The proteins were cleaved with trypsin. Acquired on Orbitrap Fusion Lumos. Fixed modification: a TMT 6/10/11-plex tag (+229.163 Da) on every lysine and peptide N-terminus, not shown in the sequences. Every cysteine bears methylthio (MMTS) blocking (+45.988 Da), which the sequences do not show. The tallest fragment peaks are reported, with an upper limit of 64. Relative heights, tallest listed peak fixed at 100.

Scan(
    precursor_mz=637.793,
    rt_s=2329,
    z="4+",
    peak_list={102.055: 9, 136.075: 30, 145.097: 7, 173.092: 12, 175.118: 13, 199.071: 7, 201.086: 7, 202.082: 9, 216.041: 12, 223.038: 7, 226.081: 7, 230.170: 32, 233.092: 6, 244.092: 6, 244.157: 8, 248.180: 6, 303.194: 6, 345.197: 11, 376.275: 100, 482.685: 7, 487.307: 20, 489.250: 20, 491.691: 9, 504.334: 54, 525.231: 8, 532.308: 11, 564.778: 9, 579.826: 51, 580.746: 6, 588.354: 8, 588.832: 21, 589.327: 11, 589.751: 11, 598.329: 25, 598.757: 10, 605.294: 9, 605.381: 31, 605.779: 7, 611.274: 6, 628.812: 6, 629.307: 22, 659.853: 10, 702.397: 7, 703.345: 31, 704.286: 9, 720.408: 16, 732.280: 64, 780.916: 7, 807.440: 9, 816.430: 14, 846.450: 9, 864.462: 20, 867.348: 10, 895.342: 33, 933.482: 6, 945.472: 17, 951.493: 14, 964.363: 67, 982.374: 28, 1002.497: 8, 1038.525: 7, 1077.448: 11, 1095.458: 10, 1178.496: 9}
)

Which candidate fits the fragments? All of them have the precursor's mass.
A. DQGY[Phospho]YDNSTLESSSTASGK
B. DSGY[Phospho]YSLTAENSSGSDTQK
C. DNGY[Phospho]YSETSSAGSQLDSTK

The answer is DSGY[Phospho]YSLTAENSSGSDTQK, option B. The number of matched b and y ions is 3 for A, 15 for B and 2 for C.

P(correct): 98%
Matched peaks: y1 (376.28) | y2 (504.33) | y3 (605.38) | y3²⁺ (303.19) | y4 (720.41) | y5 (807.44) | y6 (864.46) | y7 (951.49) | y8 (1038.53) | b1 (345.20) | b3 (489.25) | b4 (732.28) | b5 (895.34) | b6 (982.37) | b7 (1095.46) | y2-NH3 (487.31) | y2-NH3²⁺ (244.16) | y3-NH3 (588.35) | y4-H2O (702.40) | y6-H2O (846.45) | y7-H2O (933.48) | b6-H2O (964.36) | b7-H2O (1077.45) | b8-H2O (1178.50) | a4 (704.29) | a5 (867.35) | int TA-CO (145.10) | int TA (173.09) | int AE (201.09) | int NS (202.08) | int EN-H2O (226.08) | int EN (244.09) | immonium E (102.06) | immonium Y (136.08) | immonium Y(ph) (216.04) | intact tag (230.17)